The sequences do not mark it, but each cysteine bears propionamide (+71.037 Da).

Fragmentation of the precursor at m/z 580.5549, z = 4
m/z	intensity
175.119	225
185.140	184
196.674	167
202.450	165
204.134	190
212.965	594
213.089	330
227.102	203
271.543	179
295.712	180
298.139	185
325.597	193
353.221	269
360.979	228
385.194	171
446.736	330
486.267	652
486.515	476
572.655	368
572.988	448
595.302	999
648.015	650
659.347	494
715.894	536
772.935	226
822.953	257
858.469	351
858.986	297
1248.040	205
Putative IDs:
  ETFPEATIIKPAEIFGREDR (probable)
Bond coverage: 8 of 19; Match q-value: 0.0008; From protein: NADH dehydrogenase [ubiquinone] 1 alpha subcomplex subunit 9, mitochondrial (NDUFA9, P34943); Organism: Bos taurus; Measured neutral mass: 2318.190 Da
Interpreted peaks:
y1 +R: 175.119
y7++: 446.736
y10++ +PAE: 595.302
y11++ +K: 659.347
y12++ +I: 715.894
y14++ +TI: 822.953
y15++ +A: 858.469
y15+++: 572.655
y17+++ +PE: 648.015
y17++++: 486.267
b2-H2O: 213.089
PE internal: 227.102
PEA internal: 298.139
y17++++ M+1: 486.515
y15+++ M+1: 572.988

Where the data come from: The sample under study is from Bos taurus. Conditions of this sample: strain: German Holstein; material: kidney cortex and medulla; medium: total mixed ration, 15% crude protein. The digesting enzyme was trypsin. Analysis was carried out on Q Exactive HF.